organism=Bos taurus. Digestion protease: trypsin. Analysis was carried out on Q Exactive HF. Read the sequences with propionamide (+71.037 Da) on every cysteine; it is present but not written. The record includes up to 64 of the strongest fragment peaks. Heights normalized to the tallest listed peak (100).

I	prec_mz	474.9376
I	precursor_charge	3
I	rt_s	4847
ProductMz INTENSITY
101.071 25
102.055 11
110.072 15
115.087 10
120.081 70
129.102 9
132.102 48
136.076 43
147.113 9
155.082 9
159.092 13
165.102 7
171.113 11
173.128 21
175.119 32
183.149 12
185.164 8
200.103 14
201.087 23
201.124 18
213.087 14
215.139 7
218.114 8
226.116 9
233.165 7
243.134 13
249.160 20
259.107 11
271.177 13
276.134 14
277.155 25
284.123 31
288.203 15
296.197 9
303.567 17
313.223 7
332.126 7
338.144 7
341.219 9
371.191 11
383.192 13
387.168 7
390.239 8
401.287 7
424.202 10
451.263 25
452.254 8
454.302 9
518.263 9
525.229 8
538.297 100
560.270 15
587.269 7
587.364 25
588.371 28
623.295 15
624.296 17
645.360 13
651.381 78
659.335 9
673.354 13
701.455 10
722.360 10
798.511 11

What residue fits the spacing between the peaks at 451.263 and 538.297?
The match is serine (S): gap 87.034, residue mass 87.032.

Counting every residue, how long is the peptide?
It has 12 residues.

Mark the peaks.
{"538.30": "y4", "651.38": "y5", "136.08": "imm Y", "175.12": "y1", "284.12": "internal PDA", "277.16": "b2", "451.26": "y3", "249.16": "a2", "288.20": "y2", "271.18": "y2-NH3", "673.35": "b6", "645.36": "a6", "383.19": "internal PDAV", "390.24": "b3"}

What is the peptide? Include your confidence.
{"YLLPDAVISYIR": "firm, 99%"}
Apparently also in the isolation window: AHEWVPLWLLR, charge 3, m/z 473.94; its peaks: b3 338.14, y3 401.29, y4 587.36, b5 623.30